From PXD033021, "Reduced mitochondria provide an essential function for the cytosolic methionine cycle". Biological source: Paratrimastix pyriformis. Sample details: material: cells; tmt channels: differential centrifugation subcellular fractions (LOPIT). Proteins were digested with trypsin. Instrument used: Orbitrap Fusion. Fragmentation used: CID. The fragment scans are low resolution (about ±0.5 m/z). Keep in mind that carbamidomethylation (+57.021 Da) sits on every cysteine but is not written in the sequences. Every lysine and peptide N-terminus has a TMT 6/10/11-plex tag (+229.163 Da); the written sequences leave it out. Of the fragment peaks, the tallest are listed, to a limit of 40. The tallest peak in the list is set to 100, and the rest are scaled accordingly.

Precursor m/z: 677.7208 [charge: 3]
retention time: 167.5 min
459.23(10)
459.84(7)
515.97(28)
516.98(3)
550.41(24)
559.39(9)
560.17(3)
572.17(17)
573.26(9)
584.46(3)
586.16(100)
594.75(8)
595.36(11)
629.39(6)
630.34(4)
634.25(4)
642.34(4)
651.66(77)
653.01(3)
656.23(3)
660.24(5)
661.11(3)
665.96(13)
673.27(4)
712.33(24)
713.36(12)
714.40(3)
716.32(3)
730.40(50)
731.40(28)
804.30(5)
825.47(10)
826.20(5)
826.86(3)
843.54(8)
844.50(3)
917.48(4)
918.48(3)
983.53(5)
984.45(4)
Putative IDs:
1. FDAALGLLSALGTPTAQR [90%]
Formula: C88[13C]4H152N23[15N]O27
Theoretical neutral mass: 2030.1363 Da
Share of listed intensity explained: 76%
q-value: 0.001
Ions assigned:
459.23	b7++
515.97	b8++
550.41	b9-H2O++
559.39	b9++
572.17	y5
586.16	b10-H2O++
594.75	b10++
634.25	b4
651.66	b11++
656.23	y6-NH3
673.27	y6
712.33	y7-H2O
713.36	y7-H2O iso1
730.40	y7 or b13++
804.30	b6
825.47	y8-H2O
843.54	y8
844.50	y8 iso1
917.48	b7